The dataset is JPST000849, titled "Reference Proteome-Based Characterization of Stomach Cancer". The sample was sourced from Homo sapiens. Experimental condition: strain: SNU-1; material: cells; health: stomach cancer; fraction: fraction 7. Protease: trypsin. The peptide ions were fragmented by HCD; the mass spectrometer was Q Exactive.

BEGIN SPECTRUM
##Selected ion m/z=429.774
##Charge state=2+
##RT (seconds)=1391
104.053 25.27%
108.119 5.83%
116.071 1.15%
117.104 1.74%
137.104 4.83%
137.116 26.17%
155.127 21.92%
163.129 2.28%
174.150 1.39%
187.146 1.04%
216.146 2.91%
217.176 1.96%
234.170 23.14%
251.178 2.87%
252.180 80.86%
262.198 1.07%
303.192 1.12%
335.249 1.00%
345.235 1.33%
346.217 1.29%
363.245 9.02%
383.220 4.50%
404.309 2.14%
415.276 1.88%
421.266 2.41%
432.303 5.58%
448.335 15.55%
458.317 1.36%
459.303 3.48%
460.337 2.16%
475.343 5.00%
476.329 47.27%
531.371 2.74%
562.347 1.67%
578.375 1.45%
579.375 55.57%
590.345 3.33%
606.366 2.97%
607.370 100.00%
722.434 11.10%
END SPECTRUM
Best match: K[Label:13C(6)15N(2)]YIPPPK[Label:13C(6)15N(2)] - 0.70
Peak labels: b5 at 607.370; y2 at 252.180; a5 at 579.375; y1-H2O at 137.116; y2-H2O at 234.170; y1 at 155.127; y6 at 722.434; b5-NH3 at 590.345; precursor-NH3++ at 421.266